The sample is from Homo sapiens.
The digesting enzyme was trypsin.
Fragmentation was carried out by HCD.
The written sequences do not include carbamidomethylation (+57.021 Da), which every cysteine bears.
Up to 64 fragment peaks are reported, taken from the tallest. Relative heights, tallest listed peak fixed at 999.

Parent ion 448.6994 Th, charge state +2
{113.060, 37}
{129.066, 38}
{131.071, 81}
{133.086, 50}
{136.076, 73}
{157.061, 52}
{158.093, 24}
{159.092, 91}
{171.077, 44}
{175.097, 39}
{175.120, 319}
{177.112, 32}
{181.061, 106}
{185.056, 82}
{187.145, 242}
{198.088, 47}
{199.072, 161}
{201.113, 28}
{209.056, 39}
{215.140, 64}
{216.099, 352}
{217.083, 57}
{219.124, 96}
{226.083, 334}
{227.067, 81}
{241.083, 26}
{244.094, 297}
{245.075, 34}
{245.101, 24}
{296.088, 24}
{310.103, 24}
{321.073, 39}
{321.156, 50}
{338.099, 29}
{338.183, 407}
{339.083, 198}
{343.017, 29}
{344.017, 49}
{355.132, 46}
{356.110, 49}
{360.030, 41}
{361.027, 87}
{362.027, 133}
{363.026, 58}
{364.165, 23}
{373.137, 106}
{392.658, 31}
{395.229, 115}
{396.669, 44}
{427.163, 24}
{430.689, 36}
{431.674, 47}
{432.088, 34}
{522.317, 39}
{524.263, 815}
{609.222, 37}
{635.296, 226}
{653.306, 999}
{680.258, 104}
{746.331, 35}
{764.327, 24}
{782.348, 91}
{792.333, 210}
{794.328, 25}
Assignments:
* 136.076 = imm(Y)
* 158.093 = y1-17
* 159.092 = imm(W)
* 175.120 = y1
* 216.099 = a2
* 226.083 = b2-18
* 227.067 = b2-17
* 244.094 = b2
* 321.156 = y2-17
* 338.183 = y2
* 356.110 = b3-17
* 373.137 = b3
* 524.263 = y3
* 635.296 = y4-18
* 653.306 = y4
* 782.348 = y5
Match: NEEWYR
Match probability: 99%
Molecular formula: C40H53N11O13
Theoretical neutral mass: 895.3824 Da
Matched intensity: 59%
Bond coverage: 5 of 5
Organism: Homo sapiens
Neutral mass: 895.384 Da
Residues whose order the peaks leave open: none